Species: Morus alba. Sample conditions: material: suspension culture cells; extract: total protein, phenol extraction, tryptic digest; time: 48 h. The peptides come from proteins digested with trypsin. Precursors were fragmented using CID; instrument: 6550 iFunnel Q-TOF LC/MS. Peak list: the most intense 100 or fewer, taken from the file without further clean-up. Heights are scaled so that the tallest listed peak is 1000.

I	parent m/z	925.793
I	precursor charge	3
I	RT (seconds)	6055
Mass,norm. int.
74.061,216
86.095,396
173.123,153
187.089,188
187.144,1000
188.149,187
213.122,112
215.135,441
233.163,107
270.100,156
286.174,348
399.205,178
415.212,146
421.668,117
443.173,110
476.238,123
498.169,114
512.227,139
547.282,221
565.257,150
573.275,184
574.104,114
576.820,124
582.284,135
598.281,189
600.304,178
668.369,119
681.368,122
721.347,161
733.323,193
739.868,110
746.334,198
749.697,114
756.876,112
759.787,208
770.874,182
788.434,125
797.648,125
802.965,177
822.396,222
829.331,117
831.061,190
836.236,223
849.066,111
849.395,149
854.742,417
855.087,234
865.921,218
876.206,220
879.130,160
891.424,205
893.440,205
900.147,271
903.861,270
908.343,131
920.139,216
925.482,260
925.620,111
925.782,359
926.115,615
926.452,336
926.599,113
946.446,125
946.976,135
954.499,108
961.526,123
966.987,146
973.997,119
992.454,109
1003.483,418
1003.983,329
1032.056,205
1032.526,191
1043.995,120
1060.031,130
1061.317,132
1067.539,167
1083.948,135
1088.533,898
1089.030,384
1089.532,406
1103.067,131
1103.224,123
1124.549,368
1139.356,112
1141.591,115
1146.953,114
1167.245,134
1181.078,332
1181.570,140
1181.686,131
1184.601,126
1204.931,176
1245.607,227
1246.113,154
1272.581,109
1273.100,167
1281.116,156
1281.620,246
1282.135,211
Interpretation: TLAENAGLNAMEIISSLYAEHASGNAK 90%
Molecular formula: C118H191N33O42S
Theoretical neutral mass: 2774.3545 Da
Share of listed intensity explained: 37%
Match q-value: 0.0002
Neutral mass: 2774.357 Da
Explained peaks: [(74.06, "y1 2+"), (476.24, "y5"), (547.28, "y6"), (946.45, "y18 2+"), (1003.48, "y19 2+"), (1060.03, "y20 2+"), (1088.53, "y21 2+"), (1181.08, "y23 2+"), (1245.61, "y24 2+"), (1281.12, "y25 2+"), (215.14, "b2"), (286.17, "b3"), (415.21, "b4"), (600.30, "b6"), (1272.58, "y25-NH3 2+"), (512.23, "b5-NH3"), (582.28, "b6-H2O"), (187.14, "a2"), (86.10, "immonium L/I"), (188.15, "a2 13C"), (1003.98, "y19 2+ 13C"), (1089.03, "y21 2+ 13C"), (1089.53, "y21 2+ 13C2"), (1181.57, "y23 2+ 13C"), (1246.11, "y24 2+ 13C"), (1281.62, "y25 2+ 13C")]